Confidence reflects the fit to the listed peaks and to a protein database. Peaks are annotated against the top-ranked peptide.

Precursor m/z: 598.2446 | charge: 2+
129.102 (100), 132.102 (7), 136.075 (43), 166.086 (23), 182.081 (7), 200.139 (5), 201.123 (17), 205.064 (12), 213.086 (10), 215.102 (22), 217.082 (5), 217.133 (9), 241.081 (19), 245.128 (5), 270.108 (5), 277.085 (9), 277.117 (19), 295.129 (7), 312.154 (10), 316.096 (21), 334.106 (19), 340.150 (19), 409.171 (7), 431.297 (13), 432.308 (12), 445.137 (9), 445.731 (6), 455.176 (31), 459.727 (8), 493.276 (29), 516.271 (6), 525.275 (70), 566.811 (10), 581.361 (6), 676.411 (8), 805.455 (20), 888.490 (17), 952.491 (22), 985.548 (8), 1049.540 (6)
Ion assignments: 166.086 y1, 213.086 a2, 241.081 b2, 277.117 y2-H2O, 295.129 y2, 312.154 a3, 316.096 EGM(+15.99)-H2O internal, 334.106 EGM(+15.99) internal, 340.150 b3, 455.176 b4
First choice: (-17.03)-QEVDIEGM(+15.99)EF
Est. probability: 0.99
Not ruled out: n/a
Modifications: cyclisation to pyroglutamate on the N-terminus and oxidation on M8; Elemental formula: C51H74N10O21S; Monoisotopic mass: 1194.4751 Da; Precursor error: -0.4 ppm; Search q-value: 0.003; Precursor neutral mass: 1194.475 Da
Probably co-isolated: FPM(+15.99)ELRQFL/2 at m/z 598.81, with 132.102 y1, 245.128 b2, 676.411 y5, 805.455 y6, 952.491 y7, 1049.540 y8

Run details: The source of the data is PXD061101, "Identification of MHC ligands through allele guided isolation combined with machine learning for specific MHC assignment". Species of origin: Homo sapiens. Recorded for this sample: strain: LP-1; material: cell line MHC class I immunopeptides; extract: sequential acetonitrile elution (mix). No enzymatic digestion preceded the measurement of these peptides. Spectra were recorded on Q Exactive using HCD fragmentation.